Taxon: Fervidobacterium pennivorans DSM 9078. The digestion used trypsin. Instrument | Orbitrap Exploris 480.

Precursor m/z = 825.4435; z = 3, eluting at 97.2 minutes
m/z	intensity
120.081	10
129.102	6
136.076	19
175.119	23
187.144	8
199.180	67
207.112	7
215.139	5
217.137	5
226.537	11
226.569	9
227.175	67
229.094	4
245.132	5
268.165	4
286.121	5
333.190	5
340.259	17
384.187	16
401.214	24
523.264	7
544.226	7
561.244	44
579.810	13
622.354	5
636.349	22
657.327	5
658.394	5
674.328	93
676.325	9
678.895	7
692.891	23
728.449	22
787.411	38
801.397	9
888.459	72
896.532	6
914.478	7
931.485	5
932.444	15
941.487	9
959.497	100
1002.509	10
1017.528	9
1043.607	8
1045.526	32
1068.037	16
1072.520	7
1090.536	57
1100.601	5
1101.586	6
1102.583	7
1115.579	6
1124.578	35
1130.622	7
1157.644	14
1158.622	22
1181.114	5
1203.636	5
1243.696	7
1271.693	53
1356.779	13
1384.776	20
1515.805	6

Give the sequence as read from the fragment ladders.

With m/z 825.4435 and charge 3+, the precursor has a neutral mass of 2473.309 Da.

With water plus a proton (19.018) as the starting point, the y ladder from the C-terminus reads:
y1 175.119: +156.101 = R
y3 401.214: +226.095 = a gap that could be E + P
y4 561.244: +160.030 = C(+57.02)
y5 674.328: +113.084 = L/I
y6 787.411: +113.083 = L/I
y7 888.459: +101.048 = T
y8 959.497: +71.038 = A
y9 1090.536: +131.039 = M
From the final y ion to the full peptide (MH+): 1383.78 = residues not identified by this step

Start at 1.007 (a proton) and follow the b series from the N-terminus:
b2 227.175: +226.168 = possibly L/I + L/I
b3 340.259: +113.084 = L/I
b 728.449: +388.190 = residues not identified by this step
b 896.532: +168.083 = a gap that could be A + P
b 1043.607: +147.075 = F
b 1157.644: +114.037 = possibly N, or G + G
b 1271.693: +114.049 = N
b 1384.776: +113.083 = L/I
b 1515.805: +131.029 = M

From these steps alone: <gap 226.168>L<gap 388.190><gap 168.083>F<gap 114.037>NLMATLLC[+57.0215]<gap 226.095>R. L = Leu or Ile.

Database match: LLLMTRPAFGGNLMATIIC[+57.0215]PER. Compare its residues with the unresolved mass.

LL weighs 226.168, for the gap of 226.168.
MTR weighs 388.189, for the gap of 388.190.
PA weighs 168.090, for the gap of 168.083.
GG weighs 114.043, for the gap of 114.037.
PE weighs 226.095, for the gap of 226.095.
Calculated mass 2473.301 Da; observed 2473.309 Da.

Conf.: very high
Peak assignments: [(120.081, "F immonium"), (175.119, "y1"), (187.144, "int TI-CO"), (199.180, "a2"), (215.139, "int TI"), (217.137, "int LM-CO"), (227.175, "b2"), (229.094, "int GGN"), (245.132, "int LM"), (340.259, "b3"), (384.187, "y3-NH3"), (401.214, "y3"), (561.244, "y4"), (636.349, "b12++"), (674.328, "y5"), (692.891, "b13++"), (728.449, "b6"), (787.411, "y6"), (888.459, "y7"), (896.532, "b8"), (941.487, "y8-H2O"), (959.497, "y8"), (1002.509, "y18++"), (1043.607, "b9"), (1068.037, "y19++"), (1072.520, "y9-H2O"), (1090.536, "y9"), (1124.578, "y20++"), (1157.644, "b11"), (1181.114, "y21++"), (1243.696, "a12"), (1271.693, "b12"), (1356.779, "a13"), (1384.776, "b13"), (1515.805, "b14")]